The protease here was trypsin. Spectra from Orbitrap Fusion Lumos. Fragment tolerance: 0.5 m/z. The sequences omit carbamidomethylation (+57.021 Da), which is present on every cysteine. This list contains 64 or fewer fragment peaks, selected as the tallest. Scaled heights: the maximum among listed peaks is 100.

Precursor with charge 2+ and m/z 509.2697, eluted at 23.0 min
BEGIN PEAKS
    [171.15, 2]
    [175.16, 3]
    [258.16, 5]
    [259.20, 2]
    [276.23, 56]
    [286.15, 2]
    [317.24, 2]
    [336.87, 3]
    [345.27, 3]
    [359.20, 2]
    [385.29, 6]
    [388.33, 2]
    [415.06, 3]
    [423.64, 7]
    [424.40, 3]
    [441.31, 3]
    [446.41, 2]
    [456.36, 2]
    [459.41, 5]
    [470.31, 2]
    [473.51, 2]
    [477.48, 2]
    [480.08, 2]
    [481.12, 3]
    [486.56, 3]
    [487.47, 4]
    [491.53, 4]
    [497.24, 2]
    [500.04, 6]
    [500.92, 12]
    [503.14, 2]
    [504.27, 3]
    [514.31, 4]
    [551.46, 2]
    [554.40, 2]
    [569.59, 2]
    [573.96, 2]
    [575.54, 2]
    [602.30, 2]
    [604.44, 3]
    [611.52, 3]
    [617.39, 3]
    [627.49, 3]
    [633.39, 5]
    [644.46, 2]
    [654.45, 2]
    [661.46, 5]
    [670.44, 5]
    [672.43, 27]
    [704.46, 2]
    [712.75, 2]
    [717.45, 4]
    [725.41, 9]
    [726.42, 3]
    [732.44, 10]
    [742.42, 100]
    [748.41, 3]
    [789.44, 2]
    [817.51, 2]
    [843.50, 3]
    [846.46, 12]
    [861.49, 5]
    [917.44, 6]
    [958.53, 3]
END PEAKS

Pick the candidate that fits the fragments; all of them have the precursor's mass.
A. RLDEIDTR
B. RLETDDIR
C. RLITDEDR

Option A: RLDEIDTR. Series b and y, matched ions: 12 for A, 6 for B and 4 for C.

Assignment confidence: 99%
Labelled peaks: 175.16 is y1, 276.23 is y2, 504.27 is y4, 633.39 is y5, 748.41 is y6, 861.49 is y7, 385.29 is b3, 514.31 is b4, 627.49 is b5, 742.42 is b6, 725.41 is b6-NH3, 726.42 is b6-NH3 M+1